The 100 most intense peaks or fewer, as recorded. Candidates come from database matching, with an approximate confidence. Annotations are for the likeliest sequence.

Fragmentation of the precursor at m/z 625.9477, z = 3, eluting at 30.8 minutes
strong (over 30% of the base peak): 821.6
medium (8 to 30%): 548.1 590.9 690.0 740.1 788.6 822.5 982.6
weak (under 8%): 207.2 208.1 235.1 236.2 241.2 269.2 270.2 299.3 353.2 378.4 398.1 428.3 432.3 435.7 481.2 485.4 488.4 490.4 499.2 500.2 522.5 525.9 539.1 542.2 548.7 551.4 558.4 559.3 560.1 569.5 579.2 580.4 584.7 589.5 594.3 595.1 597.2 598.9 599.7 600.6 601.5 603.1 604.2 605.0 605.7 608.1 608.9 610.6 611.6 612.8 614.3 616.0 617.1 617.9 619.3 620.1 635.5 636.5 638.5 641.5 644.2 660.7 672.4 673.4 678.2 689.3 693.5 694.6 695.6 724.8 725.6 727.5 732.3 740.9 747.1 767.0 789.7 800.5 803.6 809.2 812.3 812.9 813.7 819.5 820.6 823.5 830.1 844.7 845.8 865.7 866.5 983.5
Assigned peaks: 616.0 y10(2+); 689.3 y11(2+); 740.1 y12(2+); 821.6 y13(2+); 548.1 y13(3+); 235.1 b2; 398.1 b3; 499.2 b4; 207.2 a2; 500.2 b4 13C
Leading candidate: SFYTFNFVDNHDVDR
P(correct): 0.99
Elemental formula: C85H114N22O27; Calculated monoisotopic mass: 1874.8224 Da; Mass error: -0.6 ppm; Explained intensity: 39%; Bond coverage: 4 of 14; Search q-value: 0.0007; Neutral mass: 1874.821 Da; Stretches of unproven order: S1-F2, N6-R15

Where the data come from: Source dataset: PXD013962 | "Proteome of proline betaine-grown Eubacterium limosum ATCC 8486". Sample species: Eubacterium limosum. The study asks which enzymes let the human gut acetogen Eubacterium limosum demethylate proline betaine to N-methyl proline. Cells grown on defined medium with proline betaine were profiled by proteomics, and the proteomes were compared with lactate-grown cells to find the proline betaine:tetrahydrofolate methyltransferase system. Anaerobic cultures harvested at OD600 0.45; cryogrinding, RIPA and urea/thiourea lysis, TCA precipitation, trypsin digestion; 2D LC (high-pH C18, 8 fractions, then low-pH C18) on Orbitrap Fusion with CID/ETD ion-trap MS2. Experimental condition: strain: ATCC 8486; material: cells; medium: defined medium with 50 mM proline betaine; treatment: growth substrate proline betaine. The peptides result from digestion with trypsin. Run on Orbitrap Fusion. MS2 resolution: low (0.5 m/z tolerance).